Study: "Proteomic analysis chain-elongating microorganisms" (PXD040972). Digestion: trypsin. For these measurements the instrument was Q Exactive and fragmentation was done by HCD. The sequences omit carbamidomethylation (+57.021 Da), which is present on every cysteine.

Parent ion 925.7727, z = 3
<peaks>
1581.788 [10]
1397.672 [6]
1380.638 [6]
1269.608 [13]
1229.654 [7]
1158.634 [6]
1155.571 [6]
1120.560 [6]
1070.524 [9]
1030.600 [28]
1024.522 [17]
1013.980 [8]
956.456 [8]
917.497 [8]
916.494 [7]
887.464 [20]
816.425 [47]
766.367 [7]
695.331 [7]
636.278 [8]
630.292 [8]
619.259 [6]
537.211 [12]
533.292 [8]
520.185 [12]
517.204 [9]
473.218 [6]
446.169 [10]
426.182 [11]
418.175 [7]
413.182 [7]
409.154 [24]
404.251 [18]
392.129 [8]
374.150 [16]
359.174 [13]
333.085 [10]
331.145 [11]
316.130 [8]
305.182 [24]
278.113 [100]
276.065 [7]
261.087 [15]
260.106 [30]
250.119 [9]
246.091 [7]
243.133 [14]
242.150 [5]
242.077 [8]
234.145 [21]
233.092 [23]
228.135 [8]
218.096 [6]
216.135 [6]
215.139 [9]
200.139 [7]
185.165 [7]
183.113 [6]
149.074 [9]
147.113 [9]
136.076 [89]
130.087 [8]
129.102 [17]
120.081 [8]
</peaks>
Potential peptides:
  YNMQVIDCGIALQNMHAPWEVASK - 0.99
Mods: only the fixed ones; Precursor error: -0.6 ppm; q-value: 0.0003; Observed mass: 2774.296 Da; Order not shown by the fragments: Y1-N2, C8-I10, A11-L12, P18-W19
Peaks accounted for:
y1	147.113
y2	234.145
y3	305.182
y4	404.251
y5	533.292
y7	816.425
y8	887.464
y9	1024.522
y10	1155.571
y11	1269.608
y12	1397.672
y14	1581.788
y17 2+	956.456
y18 2+	1013.980
y19 2+	1070.524
b2	278.113
b3	409.154
b4	537.211
b5	636.278
y1-H2O	129.102
y1-NH3	130.087
y2-H2O	216.135
y12-NH3	1380.638
b2-H2O	260.106
b2-NH3	261.087
b3-NH3	392.129
b4-NH3	520.185
b5-NH3	619.259
a2	250.119
int QV-CO	200.139
int NM-CO	218.096
int QV	228.135
int LQ	242.150
int NM	246.091
int DC	276.065
int WE	316.130
int CGI	331.145
int DCG	333.085
int MQV	359.174
int NMQ	374.150
int PWE	413.182
int IDCG	446.169
int NMQV	473.218
imm. Y	136.076